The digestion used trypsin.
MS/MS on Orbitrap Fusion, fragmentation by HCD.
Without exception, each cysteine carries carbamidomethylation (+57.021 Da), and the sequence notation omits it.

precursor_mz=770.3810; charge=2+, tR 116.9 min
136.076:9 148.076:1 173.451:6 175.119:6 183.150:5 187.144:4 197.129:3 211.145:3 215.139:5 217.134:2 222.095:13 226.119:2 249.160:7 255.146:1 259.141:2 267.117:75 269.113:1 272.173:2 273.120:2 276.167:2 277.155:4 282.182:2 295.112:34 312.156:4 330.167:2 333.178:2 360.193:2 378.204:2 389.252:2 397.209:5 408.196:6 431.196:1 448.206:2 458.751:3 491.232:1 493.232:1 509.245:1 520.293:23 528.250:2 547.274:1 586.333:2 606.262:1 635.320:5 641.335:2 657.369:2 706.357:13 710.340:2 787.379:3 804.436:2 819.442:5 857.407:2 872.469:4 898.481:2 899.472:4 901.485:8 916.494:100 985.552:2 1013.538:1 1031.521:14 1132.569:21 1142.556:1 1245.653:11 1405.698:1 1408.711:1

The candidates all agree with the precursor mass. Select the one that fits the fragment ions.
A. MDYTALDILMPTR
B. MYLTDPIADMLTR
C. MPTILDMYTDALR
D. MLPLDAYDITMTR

B
The number of matched b and y ions is 3 for A, 16 for B, 2 for C and 4 for D.

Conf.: confident
Assigned peaks:
175.119: y1
276.167: y2
389.252: y3
520.293: y4
635.320: y5
706.357: y6
819.442: y7
916.494: y8
458.751: y8^2
1031.521: y9
1132.569: y10
1245.653: y11
1408.711: y12
295.112: b2
408.196: b3
509.245: b4
259.141: y2-NH3
898.481: y8-H2O
899.472: y8-NH3
491.232: b4-H2O
606.262: b5-H2O
267.117: a2
183.150: internal PI-CO
187.144: internal LT-CO
197.129: internal LT-H2O
211.145: internal PI
215.139: internal LT
249.160: internal YL-CO
277.155: internal YL
282.182: internal PIA
312.156: internal LTD-H2O
330.167: internal LTD
360.193: internal YLT-H2O
378.204: internal YLT
397.209: internal DPIA
431.196: internal IADM
493.232: internal YLTD
528.250: internal PIADM
641.335: internal PIADML
136.076: Imm-Y